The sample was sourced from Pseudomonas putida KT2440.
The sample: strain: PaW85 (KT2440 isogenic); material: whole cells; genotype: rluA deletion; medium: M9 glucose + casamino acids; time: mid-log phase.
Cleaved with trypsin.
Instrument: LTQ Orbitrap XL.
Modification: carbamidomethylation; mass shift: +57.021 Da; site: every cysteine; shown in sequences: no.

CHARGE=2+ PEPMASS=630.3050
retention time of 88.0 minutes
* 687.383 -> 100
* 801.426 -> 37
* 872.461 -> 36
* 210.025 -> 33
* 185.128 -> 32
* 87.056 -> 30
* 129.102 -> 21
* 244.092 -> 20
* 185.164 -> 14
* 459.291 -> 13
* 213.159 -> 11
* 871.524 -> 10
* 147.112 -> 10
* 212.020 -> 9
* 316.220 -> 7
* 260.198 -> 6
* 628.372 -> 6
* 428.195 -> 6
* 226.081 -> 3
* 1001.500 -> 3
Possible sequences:
1. GSNEANPMAQLK [0.99]
PTMs: none
Monoisotopic mass: 1258.5976 Da
Matched intensity: 70%
Protein: Dipeptide ABC transporter-periplasmic binding protein (dppA-III, Q88PG5)
Species: Pseudomonas putida
Ions assigned:
| m/z | ion |
|---|---|
| 87.056 | N immonium |
| 129.102 | y1-H2O |
| 147.112 | y1 |
| 226.081 | NE-H2O internal |
| 244.092 | NE internal |
| 260.198 | y2 |
| 428.195 | PMAQ internal |
| 459.291 | y4 |
| 687.383 | y6 |
| 801.426 | y7 |
| 872.461 | y8 |
| 1001.500 | y9 |